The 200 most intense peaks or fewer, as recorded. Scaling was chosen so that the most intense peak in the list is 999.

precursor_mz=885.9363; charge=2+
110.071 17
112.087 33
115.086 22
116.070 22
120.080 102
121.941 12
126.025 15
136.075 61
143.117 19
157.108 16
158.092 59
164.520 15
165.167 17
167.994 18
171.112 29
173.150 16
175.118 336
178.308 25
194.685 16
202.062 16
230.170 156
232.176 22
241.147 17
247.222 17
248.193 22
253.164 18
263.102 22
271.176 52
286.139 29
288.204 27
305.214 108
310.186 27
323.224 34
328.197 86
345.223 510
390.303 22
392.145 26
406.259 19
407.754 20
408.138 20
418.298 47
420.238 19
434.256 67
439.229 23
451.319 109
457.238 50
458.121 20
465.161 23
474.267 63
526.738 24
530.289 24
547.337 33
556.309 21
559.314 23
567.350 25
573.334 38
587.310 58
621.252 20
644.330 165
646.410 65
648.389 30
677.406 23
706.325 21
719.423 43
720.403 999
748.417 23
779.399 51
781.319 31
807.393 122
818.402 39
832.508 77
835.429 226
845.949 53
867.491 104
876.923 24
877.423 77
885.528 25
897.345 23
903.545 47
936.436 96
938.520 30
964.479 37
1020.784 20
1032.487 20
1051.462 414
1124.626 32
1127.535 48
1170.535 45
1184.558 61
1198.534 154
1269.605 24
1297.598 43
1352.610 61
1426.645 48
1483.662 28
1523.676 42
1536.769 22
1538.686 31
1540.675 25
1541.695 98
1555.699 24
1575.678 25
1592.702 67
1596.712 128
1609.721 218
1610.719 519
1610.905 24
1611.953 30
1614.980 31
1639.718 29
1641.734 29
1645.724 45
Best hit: (tmtpro)-D(-h2o)QGGYEDFVEGLR, high, 90%
Modified residues: a TMTpro tag on the N-terminus and dehydration on D1
Elemental formula: C72[13C]7H116N18[15N]2O26
Share of listed intensity explained: 60%
From protein: Myosin light chain 1/3, skeletal muscle isoform (Myl1, P05977)
Precursor neutral mass: 1769.858 Da
Residues the ladder does not order: D1-Q2
Ion assignments: 720.403: y6; 345.223: y3; 1051.462: b7; 175.118: y1; 835.429: y7; 644.330: b4; 1198.534: b8; 807.393: b5; 305.214: intact tag; 120.080: F immonium; 936.436: b6; 328.197: y3-NH3; 877.423: precursor-NH3++; 474.267: y4; 136.075: Y immonium; 1184.558: y10; 1352.610: y12-NH3; 158.092: y1-NH3; 587.310: b3; 271.176: y2-NH3; 779.399: a5; 457.238: y4-NH3; 1426.645: b10; 1127.535: y9; 1170.535: a8; 1297.598: b9; 818.402: y7-NH3; 573.334: y5; 964.479: y8; 112.087: R-NH3 immonium; 286.139: internal VEG; 171.112: internal GL; 1483.662: b11; 288.204: y2; 392.145: internal EDF; 530.289: b2; 1269.605: a9; 876.923: precursor-H2O++; 465.161: internal GYED; 559.314: a3; 263.102: internal DF; 556.309: y5-NH3; 408.138: internal YED; 143.117: internal GL-CO; 157.108: y1-H2O

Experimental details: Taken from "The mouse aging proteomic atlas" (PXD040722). Sample: Mus musculus. Sample details: strain: C57BL/6J; genotype: wild type; mixed in run: ages 6, 15, 24 and 30 months. Proteins were digested with trypsin. Run on Orbitrap Fusion Lumos.